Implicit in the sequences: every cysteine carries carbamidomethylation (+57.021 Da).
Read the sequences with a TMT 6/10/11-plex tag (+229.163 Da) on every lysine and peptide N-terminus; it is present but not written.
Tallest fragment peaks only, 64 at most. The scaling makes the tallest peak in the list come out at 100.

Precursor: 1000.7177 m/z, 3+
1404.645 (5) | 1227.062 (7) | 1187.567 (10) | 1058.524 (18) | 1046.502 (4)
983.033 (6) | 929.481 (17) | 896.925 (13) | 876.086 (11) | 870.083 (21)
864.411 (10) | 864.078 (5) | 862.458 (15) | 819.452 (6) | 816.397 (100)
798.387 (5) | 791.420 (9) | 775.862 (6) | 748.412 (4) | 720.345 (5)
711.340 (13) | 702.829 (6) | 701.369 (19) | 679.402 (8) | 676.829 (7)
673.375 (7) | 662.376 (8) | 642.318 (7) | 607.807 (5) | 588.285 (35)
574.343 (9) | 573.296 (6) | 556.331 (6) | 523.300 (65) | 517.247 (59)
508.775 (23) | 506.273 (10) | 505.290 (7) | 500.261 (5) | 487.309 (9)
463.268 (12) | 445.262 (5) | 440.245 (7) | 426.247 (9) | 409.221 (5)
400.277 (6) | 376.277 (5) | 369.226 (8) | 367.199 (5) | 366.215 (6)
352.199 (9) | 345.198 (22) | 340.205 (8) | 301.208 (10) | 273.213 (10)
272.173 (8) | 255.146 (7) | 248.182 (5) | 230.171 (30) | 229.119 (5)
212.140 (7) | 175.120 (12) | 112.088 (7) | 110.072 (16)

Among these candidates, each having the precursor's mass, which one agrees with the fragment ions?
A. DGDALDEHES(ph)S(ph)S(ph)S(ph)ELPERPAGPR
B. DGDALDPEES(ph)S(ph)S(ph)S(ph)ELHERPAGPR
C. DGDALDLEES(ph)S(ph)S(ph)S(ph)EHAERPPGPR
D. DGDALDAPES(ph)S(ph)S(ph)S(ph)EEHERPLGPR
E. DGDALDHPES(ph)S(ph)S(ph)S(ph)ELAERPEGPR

Result: C, DGDALDLEES(ph)S(ph)S(ph)S(ph)EHAERPPGPR.

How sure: 0.99
Peak annotations:
* 110.072 = imm H
* 112.088 = imm R-17
* 175.120 = y1
* 229.119 = int(LD)
* 230.171 = tag ion
* 255.146 = y2-17
* 272.173 = y2
* 340.205 = y6^2
* 345.198 = b1
* 409.221 = y4-17
* 426.247 = y4
* 440.245 = y8^2
* 500.261 = y9-17^2
* 506.273 = y5-17
* 508.775 = y9^2
* 517.247 = b3
* 523.300 = y5
* 573.296 = y10^2
* 588.285 = b4
* 607.807 = y11-98^2
* 662.376 = y6-17
* 673.375 = a5
* 679.402 = y6
* 701.369 = b5
* 791.420 = y7-17
* 798.387 = b6-18
* 816.397 = b6
* 862.458 = y8-17
* 929.481 = b7
* 1058.524 = b8
* 1187.567 = b9